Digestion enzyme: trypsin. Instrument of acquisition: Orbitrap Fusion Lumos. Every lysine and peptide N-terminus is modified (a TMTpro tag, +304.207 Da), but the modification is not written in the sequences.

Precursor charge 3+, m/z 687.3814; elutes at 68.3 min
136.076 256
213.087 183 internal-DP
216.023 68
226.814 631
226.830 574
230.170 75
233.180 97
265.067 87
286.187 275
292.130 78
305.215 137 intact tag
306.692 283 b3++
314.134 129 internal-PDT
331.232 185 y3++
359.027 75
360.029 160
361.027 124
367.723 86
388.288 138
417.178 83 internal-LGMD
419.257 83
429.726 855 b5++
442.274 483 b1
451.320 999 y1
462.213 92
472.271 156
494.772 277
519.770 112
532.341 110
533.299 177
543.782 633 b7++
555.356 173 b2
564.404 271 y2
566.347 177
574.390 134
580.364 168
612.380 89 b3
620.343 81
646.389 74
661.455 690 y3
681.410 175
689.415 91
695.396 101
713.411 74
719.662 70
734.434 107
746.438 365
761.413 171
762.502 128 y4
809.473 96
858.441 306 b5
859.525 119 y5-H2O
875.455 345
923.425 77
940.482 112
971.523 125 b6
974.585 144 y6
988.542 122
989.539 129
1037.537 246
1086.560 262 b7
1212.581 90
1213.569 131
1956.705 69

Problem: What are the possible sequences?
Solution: HLGMDIDPDTPLK - firm
Probably mixed in: NNLDNLVYQTEK (3+, m/z 687.05): 533.299 [b2], 580.364 [y2], 646.389 [b3], 681.410 [y3], 761.413 [b4], 809.473 [y4], 875.455 [b5], 988.542 [b6]